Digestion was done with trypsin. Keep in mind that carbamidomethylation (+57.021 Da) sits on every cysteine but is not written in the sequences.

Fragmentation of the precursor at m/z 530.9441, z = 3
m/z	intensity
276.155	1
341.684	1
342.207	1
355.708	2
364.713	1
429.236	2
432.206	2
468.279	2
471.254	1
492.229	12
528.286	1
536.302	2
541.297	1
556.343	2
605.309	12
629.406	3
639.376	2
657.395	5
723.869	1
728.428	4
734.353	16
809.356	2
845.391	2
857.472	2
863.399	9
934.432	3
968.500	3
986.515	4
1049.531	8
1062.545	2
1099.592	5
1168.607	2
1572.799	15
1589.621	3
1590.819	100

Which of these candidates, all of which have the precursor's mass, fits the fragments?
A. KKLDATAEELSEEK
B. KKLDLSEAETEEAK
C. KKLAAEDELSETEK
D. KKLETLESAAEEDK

A; KKLDATAEELSEEK. Matches among the b and y ions: 15 for A, 0 for B, 1 for C and 1 for D.

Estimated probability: 0.99
What each peak is:
y2	276.155
b7-H2O^2+	355.708
b7^2+	364.713
b8^2+	429.236
y7^2+	432.206
b4-NH3	468.279
y4	492.229
b10-H2O^2+	541.297
b5	556.343
y5	605.309
b6-H2O	639.376
b6	657.395
b7	728.428
y6	734.353
y7-H2O	845.391
b8	857.472
y7	863.399
y8	934.432
b9-H2O	968.500
b9	986.515
b10	1099.592
b11-H2O	1168.607
precursor	1590.819